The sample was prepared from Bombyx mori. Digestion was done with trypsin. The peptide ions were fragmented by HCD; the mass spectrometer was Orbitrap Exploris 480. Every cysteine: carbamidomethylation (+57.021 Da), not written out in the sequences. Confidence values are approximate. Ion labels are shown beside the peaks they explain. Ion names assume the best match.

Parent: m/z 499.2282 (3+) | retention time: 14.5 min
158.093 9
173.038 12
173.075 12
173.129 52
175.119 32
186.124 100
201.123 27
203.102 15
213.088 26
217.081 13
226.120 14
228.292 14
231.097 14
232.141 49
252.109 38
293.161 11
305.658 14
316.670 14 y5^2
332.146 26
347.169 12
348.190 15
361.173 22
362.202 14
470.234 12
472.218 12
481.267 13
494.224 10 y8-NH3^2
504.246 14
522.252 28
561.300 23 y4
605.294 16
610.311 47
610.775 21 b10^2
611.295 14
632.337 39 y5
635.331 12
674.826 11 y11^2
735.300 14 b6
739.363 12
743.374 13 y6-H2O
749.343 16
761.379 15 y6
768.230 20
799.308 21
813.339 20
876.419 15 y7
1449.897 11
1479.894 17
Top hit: M(ox)KSEQDEAEREK - confident, 99%
PTMs: oxidation on M1
Calculated monoisotopic mass: 1494.6620 Da
Mass error: +0.5 ppm
Share of listed intensity explained: 17%
Bond coverage: 6 of 11
Protein: Calreticulin (crt, Q7Z1E6)
Protein positions: 356-367
Taxon: Bombyx mori
Measured neutral mass: 1494.663 Da